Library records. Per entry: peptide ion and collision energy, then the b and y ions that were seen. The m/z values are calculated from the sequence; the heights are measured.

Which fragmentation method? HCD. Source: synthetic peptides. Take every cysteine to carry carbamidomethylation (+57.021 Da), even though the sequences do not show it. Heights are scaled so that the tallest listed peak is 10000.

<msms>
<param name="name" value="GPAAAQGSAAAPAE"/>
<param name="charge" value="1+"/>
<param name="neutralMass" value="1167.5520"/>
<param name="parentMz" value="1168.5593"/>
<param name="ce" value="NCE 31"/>
<mzs>226.119 297.156 316.150 368.193 387.187 496.251 640.305 711.342 782.379 853.416</mzs>
<intensities>3101 5200 10000 9302 3601 5698 4199 5098 10000 9902</intensities>
<label>"b3+" "b4+" "y3+" "b5+" "y4+" "b6+" "b8+" "b9+" "b10+" "b11+"</label>
</msms>

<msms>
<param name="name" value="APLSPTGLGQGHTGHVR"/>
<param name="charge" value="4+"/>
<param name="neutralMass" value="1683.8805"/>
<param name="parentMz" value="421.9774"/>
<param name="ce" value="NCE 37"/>
<mzs>169.097 175.119 206.127 234.638 274.187 282.181 285.161 353.691 369.213 382.202 411.246 446.231 468.268 474.742 504.264 531.284 559.794 569.315 610.318 624.335 658.845 706.374 763.396 891.454 948.476 1061.560 1118.581 1219.629</mzs>
<intensities>2100 4700 200 300 1600 900 300 2100 4199 2200 1200 500 6001 3999 100 600 1200 10000 400 1300 100 2200 5698 400 1700 200 200 100</intensities>
<label>"b2+" "y1+" "y3++" "y4++" "y2+" "b3+" "y5++" "y6++" "b4+" "y7++" "y3+" "y8++" "y4+" "y9++" "b16+++" "y10++" "y11++" "y5+" "y12++" "b7+" "y13++" "y6+" "y7+" "y8+" "y9+" "y10+" "y11+" "y12+"</label>
</msms>

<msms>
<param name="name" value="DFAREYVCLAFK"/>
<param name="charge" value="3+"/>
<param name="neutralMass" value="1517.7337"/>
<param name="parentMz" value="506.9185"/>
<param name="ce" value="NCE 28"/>
<mzs>147.113 263.103 294.181 319.670 365.218 369.204 391.677 441.211 478.302 490.241 521.227 593.308 619.283 628.826 638.333 702.361 737.401 782.347 881.415 900.465 1041.446</mzs>
<intensities>600 700 1000 600 1200 200 400 200 1300 100 100 700 800 10000 4299 400 900 2300 1000 100 200</intensities>
<label>"y1+" "b2+" "y2+" "y5++" "y3+" "y6++" "b6++" "b7++" "y4+" "b4+" "b8++" "y9++" "b5+" "y10++" "y5+" "y11++" "y6+" "b6+" "b7+" "y7+" "b8+"</label>
</msms>

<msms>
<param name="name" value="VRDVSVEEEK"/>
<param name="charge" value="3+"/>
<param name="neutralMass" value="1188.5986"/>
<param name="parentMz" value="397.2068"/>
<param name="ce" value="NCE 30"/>
<mzs>147.113 186.106 256.177 276.155 279.156 371.204 393.211 405.198 470.272 534.241 557.304 633.309 656.373 720.341 785.415</mzs>
<intensities>10000 364 364 2363 1091 4546 1091 1637 3091 5635 7817 2546 1091 909 2000</intensities>
<label>"y1+" "b3++" "b2+" "y2+" "b5++" "b3+" "b7++" "y3+" "b4+" "y4+" "b5+" "y5+" "b6+" "y6+" "b7+"</label>
</msms>

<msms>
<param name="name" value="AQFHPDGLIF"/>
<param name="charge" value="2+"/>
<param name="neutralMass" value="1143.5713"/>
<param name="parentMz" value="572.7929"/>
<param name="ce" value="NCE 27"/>
<mzs>166.086 200.103 279.170 433.711 484.230 490.253 661.356 696.310 753.331 866.416 945.483 979.500</mzs>
<intensities>5601 300 1400 500 1200 100 200 200 600 10000 300 5000</intensities>
<label>"y1+" "b2+" "y2+" "b8++" "b4+" "b9++" "y6+" "b6+" "b7+" "b8+" "y8+" "b9+"</label>
</msms>

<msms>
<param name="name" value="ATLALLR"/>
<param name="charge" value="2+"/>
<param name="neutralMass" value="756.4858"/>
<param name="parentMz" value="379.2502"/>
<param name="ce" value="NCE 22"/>
<mzs>173.092 175.119 286.176 288.203 293.208 343.732 357.213 401.287 472.324 585.408 686.456</mzs>
<intensities>3899 500 600 900 2300 700 500 3701 9199 10000 500</intensities>
<label>"b2+" "y1+" "b3+" "y2+" "y5++" "y6++" "b4+" "y3+" "y4+" "y5+" "y6+"</label>
</msms>

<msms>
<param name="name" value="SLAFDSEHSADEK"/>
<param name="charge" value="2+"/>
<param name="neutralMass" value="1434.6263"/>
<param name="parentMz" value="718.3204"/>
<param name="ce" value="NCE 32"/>
<mzs>147.113 201.123 272.160 276.155 391.182 451.696 462.219 509.210 534.256 549.251 582.744 618.262 674.804 686.310 815.353 887.389 902.385 974.421 1017.412 1160.485 1164.480 1235.517 1289.528</mzs>
<intensities>2000 10000 5000 4600 600 600 600 800 200 2400 2900 3501 400 2400 800 400 2300 400 4500 1400 3000 3601 400</intensities>
<label>"y1+" "b2+" "b3+" "y2+" "y3+" "y8++" "y4+" "y9++" "b5+" "y5+" "y10++" "y11++" "y12++" "y6+" "y7+" "b8+" "y8+" "b9+" "y9+" "b11+" "y10+" "y11+" "b12+"</label>
</msms>

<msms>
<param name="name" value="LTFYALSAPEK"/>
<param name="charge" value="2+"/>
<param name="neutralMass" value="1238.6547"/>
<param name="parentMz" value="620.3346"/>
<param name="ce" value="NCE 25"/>
<mzs>147.113 215.139 362.207 373.208 439.735 444.245 513.269 525.271 531.277 563.793 596.308 644.361 709.392 715.398 796.424 867.461 878.462 1025.530 1126.578</mzs>
<intensities>500 4900 900 3401 200 2200 2300 500 3701 300 900 4600 400 9102 200 200 7402 10000 2000</intensities>
<label>"y1+" "b2+" "b3+" "y3+" "y8++" "y4+" "y9++" "b4+" "y5+" "y10++" "b5+" "y6+" "b6+" "y7+" "b7+" "b8+" "y8+" "y9+" "y10+"</label>
</msms>